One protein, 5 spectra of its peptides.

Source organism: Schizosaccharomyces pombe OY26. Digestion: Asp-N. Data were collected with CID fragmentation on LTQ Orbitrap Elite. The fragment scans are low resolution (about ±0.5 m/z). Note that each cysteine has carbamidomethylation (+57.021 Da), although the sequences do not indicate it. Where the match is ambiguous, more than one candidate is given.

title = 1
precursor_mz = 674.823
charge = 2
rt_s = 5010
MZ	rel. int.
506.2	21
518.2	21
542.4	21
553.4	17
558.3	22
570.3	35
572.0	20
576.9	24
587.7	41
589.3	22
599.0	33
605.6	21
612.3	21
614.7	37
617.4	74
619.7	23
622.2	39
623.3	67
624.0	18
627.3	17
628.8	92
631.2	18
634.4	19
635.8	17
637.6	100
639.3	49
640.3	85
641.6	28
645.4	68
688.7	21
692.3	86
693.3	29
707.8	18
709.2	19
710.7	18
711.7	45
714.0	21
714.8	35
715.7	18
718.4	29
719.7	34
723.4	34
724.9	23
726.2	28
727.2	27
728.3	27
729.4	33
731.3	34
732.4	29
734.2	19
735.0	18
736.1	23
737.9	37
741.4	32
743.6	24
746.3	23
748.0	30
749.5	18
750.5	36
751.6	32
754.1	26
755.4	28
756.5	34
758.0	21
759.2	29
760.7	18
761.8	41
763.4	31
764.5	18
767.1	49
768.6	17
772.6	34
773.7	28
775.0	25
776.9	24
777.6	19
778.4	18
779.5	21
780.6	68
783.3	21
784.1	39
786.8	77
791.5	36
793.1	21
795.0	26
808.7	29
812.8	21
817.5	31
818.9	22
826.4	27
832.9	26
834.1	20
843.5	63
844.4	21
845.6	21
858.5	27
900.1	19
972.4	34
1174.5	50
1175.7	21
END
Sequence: DKSINVWESDVG
Conf.: 0.99
Fragment matches:
506.2  y5
558.3  b5
617.4  y11^2+
692.3  y6
693.3  y6 isotope
791.5  y7
826.4  b7-17
843.5  b7
844.4  b7 isotope
972.4  b8
1174.5  b10

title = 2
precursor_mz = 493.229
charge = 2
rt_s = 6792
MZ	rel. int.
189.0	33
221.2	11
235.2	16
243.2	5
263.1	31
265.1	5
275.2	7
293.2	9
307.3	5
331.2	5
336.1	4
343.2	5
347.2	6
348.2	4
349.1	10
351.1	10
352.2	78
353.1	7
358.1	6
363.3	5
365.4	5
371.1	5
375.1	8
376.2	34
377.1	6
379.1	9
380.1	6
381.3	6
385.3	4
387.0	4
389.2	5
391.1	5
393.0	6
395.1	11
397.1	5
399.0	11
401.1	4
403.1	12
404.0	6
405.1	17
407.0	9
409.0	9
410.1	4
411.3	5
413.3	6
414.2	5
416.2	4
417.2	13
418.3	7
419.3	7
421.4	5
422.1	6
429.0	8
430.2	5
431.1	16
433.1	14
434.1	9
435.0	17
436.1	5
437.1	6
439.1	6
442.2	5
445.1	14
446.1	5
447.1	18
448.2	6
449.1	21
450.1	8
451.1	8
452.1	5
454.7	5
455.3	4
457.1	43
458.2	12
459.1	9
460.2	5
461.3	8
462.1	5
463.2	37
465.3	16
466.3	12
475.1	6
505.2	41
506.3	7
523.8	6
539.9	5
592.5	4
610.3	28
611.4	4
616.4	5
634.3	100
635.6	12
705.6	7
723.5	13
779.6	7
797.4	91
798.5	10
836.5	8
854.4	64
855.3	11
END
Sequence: DFIEEYGL
Conf.: 0.99
Fragment matches:
189.0  y2
235.2  a2
263.1  b2
352.2  y3
353.1  y3 isotope
358.1  b3-18
376.2  b3
377.1  b3 isotope
505.2  b4
506.3  b4 isotope
610.3  y5
611.4  y5 isotope
634.3  b5
723.5  y6
797.4  b6
798.5  b6 isotope
854.4  b7
855.3  b7 isotope

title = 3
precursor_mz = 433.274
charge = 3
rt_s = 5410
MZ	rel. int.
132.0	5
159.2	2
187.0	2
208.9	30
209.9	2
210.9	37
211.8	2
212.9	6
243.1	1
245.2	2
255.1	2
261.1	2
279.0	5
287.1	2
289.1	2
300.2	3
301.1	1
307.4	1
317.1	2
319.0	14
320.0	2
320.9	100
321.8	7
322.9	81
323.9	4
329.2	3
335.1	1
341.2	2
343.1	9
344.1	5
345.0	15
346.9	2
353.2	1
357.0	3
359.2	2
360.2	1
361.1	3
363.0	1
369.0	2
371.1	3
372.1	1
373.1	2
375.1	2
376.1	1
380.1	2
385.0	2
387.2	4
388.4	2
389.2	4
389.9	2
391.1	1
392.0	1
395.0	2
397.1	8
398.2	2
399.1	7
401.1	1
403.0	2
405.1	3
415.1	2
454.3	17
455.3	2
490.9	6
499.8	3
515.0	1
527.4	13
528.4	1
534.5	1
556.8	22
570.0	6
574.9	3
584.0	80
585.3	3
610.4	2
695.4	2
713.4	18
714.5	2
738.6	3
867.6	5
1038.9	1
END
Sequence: DALEKGVKLVLI
Conf.: 0.99
Fragment matches:
132.0  y1
187.0  b2
245.2  y2
279.0  b5^2+
300.2  b3
319.0  b9^3+
343.1  y6^2+
499.8  y9^2+
527.4  b10^2+
556.8  y10^2+
584.0  b11^2+
585.3  y5
713.4  b7
714.5  b7 isotope

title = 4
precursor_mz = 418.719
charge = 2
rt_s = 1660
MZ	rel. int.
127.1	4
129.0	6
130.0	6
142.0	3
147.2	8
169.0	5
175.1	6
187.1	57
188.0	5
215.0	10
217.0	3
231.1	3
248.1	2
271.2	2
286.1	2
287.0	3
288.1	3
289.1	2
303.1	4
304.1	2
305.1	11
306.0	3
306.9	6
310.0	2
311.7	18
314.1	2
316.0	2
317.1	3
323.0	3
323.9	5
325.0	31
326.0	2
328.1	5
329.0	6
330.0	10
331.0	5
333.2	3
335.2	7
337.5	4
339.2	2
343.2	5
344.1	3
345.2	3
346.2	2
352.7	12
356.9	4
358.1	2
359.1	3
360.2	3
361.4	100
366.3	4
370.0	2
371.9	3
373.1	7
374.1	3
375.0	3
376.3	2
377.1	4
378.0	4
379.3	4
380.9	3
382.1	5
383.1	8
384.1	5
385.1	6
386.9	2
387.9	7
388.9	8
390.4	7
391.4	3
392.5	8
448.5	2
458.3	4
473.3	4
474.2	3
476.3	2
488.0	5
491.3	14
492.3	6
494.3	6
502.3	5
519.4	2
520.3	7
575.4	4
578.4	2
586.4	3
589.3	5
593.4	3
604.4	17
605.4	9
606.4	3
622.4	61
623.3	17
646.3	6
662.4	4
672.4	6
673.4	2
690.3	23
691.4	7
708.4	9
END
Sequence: DVMRSTK
Conf.: 0.99
Fragment matches:
147.2  y1
187.1  a2
215.0  b2
248.1  y2
311.7  y5^2+
335.2  y3
361.4  y6^2+
473.3  y4-18
491.3  y4
492.3  y4 isotope
502.3  b4
589.3  b5
622.4  y5
623.3  y5 isotope
672.4  b6-18
673.4  b6-18 isotope
690.3  b6
691.4  b6 isotope

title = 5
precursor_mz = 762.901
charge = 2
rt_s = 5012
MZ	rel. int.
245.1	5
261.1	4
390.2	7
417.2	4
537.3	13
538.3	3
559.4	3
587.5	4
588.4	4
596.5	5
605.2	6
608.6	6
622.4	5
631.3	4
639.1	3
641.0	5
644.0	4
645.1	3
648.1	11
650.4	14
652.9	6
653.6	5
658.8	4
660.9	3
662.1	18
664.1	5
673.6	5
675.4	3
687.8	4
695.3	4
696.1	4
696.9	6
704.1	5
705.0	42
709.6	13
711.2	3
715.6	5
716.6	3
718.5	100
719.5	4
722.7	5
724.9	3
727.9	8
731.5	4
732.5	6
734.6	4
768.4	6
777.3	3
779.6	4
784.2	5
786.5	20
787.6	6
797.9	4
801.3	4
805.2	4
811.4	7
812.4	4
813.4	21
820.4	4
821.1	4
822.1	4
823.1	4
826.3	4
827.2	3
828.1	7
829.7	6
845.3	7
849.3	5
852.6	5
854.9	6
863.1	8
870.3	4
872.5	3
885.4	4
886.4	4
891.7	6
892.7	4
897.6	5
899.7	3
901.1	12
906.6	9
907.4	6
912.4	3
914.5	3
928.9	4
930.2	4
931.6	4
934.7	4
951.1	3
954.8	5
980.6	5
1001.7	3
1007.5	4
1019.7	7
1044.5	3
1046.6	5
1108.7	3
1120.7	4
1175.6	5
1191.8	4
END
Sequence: DEATKKLPYEFIA
Conf.: 0.99
Fragment matches:
245.1  b2
417.2  b4
662.1  b11^2+
705.0  y12^2+
709.6  b12-18^2+
718.5  b12^2+
768.4  b7-18
786.5  b7
787.6  b7 isotope
980.6  y8
1046.6  b9
1108.7  y9
1175.6  b10
1191.8  y10-18

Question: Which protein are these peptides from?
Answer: Probable sulfite reductase [NADPH] flavoprotein component (SPCC584.01c, Q09878).

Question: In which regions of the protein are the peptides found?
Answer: DKSINVWESDVG (366-377), DEATKKLPYEFIA (468-480), DALEKGVKLVLI (481-492), DFIEEYGL (677-684), DVMRSTK (938-944).

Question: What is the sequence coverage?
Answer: In residues: 52 of 1006, or 5%.